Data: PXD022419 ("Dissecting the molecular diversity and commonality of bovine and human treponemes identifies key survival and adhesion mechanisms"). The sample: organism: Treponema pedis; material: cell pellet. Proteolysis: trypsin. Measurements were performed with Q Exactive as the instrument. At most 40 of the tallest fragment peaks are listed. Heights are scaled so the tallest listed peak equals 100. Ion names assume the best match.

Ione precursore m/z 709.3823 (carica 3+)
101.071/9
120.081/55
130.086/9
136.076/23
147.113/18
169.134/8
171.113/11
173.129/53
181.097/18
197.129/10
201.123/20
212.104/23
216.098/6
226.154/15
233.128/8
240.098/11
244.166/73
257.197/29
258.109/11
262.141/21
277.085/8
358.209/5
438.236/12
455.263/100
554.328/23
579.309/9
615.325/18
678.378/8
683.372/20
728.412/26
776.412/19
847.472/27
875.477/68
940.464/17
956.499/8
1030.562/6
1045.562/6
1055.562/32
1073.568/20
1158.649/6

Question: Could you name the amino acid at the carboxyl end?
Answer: Lysine, written K.

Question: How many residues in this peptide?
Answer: It has 18 residues.

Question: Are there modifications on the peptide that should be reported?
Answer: None to report.

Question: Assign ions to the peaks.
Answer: 147.11 = y1 +K; 244.17 = y2 +P; 358.21 = y3 +N; 455.26 = y4 +P; 554.33 = y5 +V; 683.37 = y6 +E; 940.46 = y8 +EQ; 197.13 = b2 +VP; 615.33 = b5 +FRD; 728.41 = b6 +I; 875.48 = b7 +F; 438.24 = b7++; 1073.57 = b9 +PT; 130.09 = y1-NH3; 226.15 = y2-H2O; 956.50 = y16-H2O++; 1055.56 = b9-H2O; 169.13 = a2; 212.10 = PN internal; 240.10 = EQ-H2O internal; 258.11 = EQ internal; 776.41 = PFRDIF internal; 101.07 = imm Q; 120.08 = imm F

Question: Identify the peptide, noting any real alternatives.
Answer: VPFRDIFPTIEQEVPNPK - 99%

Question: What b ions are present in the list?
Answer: b2, b5, b6, b7 and b9.

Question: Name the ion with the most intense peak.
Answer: What appears at m/z 455.263 is y4, namely the last 4 residues (PNPK), charge 1+.

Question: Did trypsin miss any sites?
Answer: It contains 1, located after R4.